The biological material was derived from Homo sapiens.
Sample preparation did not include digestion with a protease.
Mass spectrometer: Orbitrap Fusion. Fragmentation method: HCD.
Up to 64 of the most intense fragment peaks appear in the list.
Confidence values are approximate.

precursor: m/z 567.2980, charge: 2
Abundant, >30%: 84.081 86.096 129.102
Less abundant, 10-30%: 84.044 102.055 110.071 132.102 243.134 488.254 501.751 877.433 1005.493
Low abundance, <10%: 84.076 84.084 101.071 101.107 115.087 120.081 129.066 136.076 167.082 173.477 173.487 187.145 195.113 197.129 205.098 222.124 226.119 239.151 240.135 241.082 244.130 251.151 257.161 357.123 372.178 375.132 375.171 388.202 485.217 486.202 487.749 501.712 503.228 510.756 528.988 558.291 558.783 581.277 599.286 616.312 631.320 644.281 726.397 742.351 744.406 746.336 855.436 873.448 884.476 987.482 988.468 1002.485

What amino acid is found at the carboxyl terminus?
It is leucine or isoleucine (L/I).

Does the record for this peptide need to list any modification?
No, nothing to report.

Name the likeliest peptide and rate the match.
1. KQMDKIEEL (prob. 99%)

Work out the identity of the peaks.
imm. E-H2O at 84.044; imm. K-NH3 at 84.081; imm. L/I at 86.096; imm. Q at 101.071; a(1) at 101.107; imm. E at 102.055; y(1) at 132.102; b(2)-H2O at 239.151; b(2)-NH3 at 240.135; y(2)-H2O at 243.134; b(2) at 257.161; y(3)-H2O at 372.178; QMD internal at 375.132; MDK internal at 375.171; b(3) at 388.202; b(4)-H2O at 485.217; b(4)-NH3 at 486.202; MDKI internal at 488.254; b(8)^2+ at 501.751; b(4) at 503.228; precursor-H2O^2+ at 558.291; precursor-NH3^2+ at 558.783; b(5) at 631.320; b(6)-H2O at 726.397; b(6) at 744.406; b(7)-H2O at 855.436; b(7) at 873.448; y(7) at 877.433; y(8)-H2O at 987.482; y(8)-NH3 at 988.468; b(8) at 1002.485; y(8) at 1005.493